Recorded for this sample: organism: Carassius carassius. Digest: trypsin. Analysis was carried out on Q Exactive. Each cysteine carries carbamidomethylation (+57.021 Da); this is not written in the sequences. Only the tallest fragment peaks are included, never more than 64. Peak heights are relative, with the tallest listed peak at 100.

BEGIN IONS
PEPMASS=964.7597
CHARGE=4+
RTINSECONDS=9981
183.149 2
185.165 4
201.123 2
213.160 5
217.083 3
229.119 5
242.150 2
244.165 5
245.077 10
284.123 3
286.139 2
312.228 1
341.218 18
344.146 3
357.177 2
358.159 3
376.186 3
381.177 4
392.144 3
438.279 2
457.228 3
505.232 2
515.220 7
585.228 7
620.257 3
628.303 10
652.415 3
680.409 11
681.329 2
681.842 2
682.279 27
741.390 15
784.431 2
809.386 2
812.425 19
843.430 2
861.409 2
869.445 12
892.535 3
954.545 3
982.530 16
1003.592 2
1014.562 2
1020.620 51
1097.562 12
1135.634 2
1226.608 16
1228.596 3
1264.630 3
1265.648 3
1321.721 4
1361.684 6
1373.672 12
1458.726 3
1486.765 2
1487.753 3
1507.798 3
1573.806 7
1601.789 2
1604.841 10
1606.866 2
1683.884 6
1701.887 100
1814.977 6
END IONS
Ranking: {"DRQDLLAGIDEFLDEVIVLPPGEWDPAIRIEPPK": "moderate, 75%", "DRQDLIAGIDEFLDEVIVLPPGEWDPAIRIEPPK": "very weak, 25%"}
Precursor neutral mass: 3855.010 Da
Interpreted peaks (best match): 185.165 is VI-CO internal, 201.123 is DL-CO internal, 213.160 is VI internal, 217.083 is DE-CO internal, 229.119 is DL internal, 242.150 is LAG internal, 244.165 is y2, 245.077 is DE internal, 284.123 is PGE internal, 286.139 is GID internal, 312.228 is VIV internal, 341.218 is y3, 344.146 is DEV internal, 357.177 is QDL internal, 358.159 is IDE internal, 376.186 is FLD internal, 381.177 is PPGE internal, 392.144 is DEF internal, 438.279 is PAIR internal, 457.228 is LDEV internal, 505.232 is IDEF internal, 515.220 is b4, 585.228 is PGEWD internal, 628.303 is b5, 680.409 is PAIRIE internal, 682.279 is PPGEWD internal, 741.390 is b6, 784.431 is a7, 812.425 is b7, 869.445 is b8, 982.530 is b9, 1003.592 is y9-NH3, 1020.620 is y9, 1097.562 is b10, 1135.634 is y10, 1226.608 is b11, 1321.721 is y11, 1373.672 is b12, 1458.726 is b26-NH3++, 1486.765 is b13, 1507.798 is y13, 1601.789 is b14, 1604.841 is y14, 1683.884 is y15-H2O, 1701.887 is y15, 1814.977 is y16